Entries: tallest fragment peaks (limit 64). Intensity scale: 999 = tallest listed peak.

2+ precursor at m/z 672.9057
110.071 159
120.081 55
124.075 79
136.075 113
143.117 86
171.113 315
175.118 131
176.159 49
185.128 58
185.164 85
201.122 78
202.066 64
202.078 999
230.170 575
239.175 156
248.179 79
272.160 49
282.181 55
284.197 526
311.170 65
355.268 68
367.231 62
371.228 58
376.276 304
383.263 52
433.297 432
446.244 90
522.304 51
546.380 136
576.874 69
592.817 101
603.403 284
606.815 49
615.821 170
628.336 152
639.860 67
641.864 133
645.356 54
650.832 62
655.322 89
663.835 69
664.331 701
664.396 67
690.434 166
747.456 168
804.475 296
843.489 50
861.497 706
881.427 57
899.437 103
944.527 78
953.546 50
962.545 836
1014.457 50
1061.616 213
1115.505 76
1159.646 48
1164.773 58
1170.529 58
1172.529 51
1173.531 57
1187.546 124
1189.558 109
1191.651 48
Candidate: VAIVTGGGSGLGK[+229.1629] - 99%
Mods: a TMT 6/10/11-plex tag on K13; Calculated monoisotopic mass: 1343.7976 Da; Matched intensity: 53%
Interpreted peaks: 143.117 -> a2, 171.113 -> b2, 185.128 -> AI internal, 201.122 -> VT internal, 230.170 -> whole tag, 284.197 -> b3, 355.268 -> a4, 371.228 -> IVTG internal, 376.276 -> y1, 383.263 -> b4, 433.297 -> y2, 522.304 -> y10-H2O++, 546.380 -> y3, 603.403 -> y4, 664.396 -> p-NH3++, 690.434 -> y5, 747.456 -> y6, 804.475 -> y7, 843.489 -> y8-H2O, 861.497 -> y8, 944.527 -> y9-H2O, 962.545 -> y9, 1061.616 -> y10

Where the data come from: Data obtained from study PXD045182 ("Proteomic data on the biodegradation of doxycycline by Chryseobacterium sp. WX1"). The sample derives from Chryseobacterium sp. P567. Recorded for this sample: strain: WX1; material: cells; time: 24 h; medium: doxycycline degradation medium. Proteolytic enzyme: trypsin. Mass spectrometer: Orbitrap Exploris 480. Fragmentation method: HCD.